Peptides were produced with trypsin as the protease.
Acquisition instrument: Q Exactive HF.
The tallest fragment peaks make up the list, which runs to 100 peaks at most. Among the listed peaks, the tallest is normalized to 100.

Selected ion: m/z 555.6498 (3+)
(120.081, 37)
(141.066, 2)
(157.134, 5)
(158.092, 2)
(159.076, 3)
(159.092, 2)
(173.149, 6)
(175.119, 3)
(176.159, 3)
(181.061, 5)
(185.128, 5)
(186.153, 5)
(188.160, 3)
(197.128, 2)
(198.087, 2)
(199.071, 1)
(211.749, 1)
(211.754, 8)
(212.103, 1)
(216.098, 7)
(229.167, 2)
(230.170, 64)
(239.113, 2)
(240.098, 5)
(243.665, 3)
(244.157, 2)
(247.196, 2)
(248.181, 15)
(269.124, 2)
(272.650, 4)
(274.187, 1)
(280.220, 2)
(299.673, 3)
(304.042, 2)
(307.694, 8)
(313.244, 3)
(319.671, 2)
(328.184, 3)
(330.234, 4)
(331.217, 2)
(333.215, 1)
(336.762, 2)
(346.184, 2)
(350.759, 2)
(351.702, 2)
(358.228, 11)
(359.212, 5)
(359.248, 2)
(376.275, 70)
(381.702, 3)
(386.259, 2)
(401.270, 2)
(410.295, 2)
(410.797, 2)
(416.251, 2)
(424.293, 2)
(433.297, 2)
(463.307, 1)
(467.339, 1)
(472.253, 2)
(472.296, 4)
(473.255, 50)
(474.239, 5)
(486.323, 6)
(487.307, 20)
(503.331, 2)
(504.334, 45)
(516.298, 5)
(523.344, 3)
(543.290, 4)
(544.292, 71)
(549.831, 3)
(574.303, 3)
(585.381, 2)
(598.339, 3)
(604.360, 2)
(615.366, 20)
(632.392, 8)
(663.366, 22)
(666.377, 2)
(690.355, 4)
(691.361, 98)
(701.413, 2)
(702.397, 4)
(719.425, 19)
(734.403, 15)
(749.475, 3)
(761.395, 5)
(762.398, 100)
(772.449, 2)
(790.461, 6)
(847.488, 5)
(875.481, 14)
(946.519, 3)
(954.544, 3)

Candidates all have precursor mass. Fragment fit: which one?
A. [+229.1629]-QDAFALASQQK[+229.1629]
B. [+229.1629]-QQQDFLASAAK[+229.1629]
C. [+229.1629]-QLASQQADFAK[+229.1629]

[+229.1629]-QDAFALASQQK[+229.1629], choice A.

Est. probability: 0.99
Annotated peaks:
* 376.275 = y1 +K[+229.1629]
* 504.334 = y2 +Q
* 632.392 = y3 +Q
* 719.425 = y4 +S
* 790.461 = y5 +A
* 358.228 = b1 +[+229.1629]-Q
* 473.255 = b2 +D
* 544.292 = b3 +A
* 691.361 = b4 +F
* 762.398 = b5 +A
* 875.481 = b6 +L
* 946.519 = b7 +A
* 359.248 = y1-NH3
* 486.323 = y2-H2O
* 487.307 = y2-NH3
* 244.157 = y2-NH3^2
* 615.366 = y3-NH3
* 701.413 = y4-H2O
* 702.397 = y4-NH3
* 351.702 = y4-NH3^2
* 772.449 = y5-H2O
* 330.234 = a1
* 516.298 = a3
* 663.366 = a4
* 734.403 = a5
* 847.488 = a6
* 141.066 = int AS-H2O
* 157.134 = int AL-CO
* 159.076 = int AS
* 185.128 = int AL
* 198.087 = int SQ-H2O
* 216.098 = int SQ
* 120.081 = immonium F
* 230.170 = tag ion